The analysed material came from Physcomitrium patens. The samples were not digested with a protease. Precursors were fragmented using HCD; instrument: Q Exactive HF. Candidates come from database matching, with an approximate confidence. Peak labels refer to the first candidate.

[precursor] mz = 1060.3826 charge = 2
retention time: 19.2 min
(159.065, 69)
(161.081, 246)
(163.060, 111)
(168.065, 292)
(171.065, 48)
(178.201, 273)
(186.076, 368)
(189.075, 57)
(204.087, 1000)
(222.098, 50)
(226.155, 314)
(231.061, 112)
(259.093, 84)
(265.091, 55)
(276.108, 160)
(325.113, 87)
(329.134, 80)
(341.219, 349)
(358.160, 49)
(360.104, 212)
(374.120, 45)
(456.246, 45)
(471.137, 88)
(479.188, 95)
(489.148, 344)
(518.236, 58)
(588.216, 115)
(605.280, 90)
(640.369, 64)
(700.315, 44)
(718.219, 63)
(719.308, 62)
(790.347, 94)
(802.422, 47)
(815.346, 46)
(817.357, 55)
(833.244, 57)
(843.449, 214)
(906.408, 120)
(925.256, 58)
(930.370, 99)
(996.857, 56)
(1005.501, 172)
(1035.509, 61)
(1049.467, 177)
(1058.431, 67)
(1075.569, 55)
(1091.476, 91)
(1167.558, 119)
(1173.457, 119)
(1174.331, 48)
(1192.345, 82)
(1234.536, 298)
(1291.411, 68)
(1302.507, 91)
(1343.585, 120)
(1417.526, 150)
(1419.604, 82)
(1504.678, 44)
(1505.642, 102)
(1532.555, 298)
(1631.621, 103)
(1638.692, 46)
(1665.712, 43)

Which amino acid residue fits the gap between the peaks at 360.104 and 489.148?
That is a gap of 129.044, so it matches glutamate (E) (residue mass 129.043).

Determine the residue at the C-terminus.
Proline, i.e. P.

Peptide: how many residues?
18 residues in total.

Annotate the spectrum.
y3 +PKP at 341.22 | y4 +D at 456.25 | y6 +DE at 700.32 | y7 +D at 815.35 | y8 +D at 930.37 | y9 +Q at 1058.43 | y10 +D at 1173.46 | y11 +E at 1302.51 | y12 +D at 1417.53 | y13 +D at 1532.56 | y14 +V at 1631.62 | b2 +DD at 231.06 | b3 +E at 360.10 | b4 +E at 489.15 | b5 +V at 588.22 | y2-H2O at 226.16 | b4-H2O at 471.14 | int. EEV at 358.16 | int. DEE at 374.12

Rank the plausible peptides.
DDEEVDDEDQDDDEDPKP, probability 99%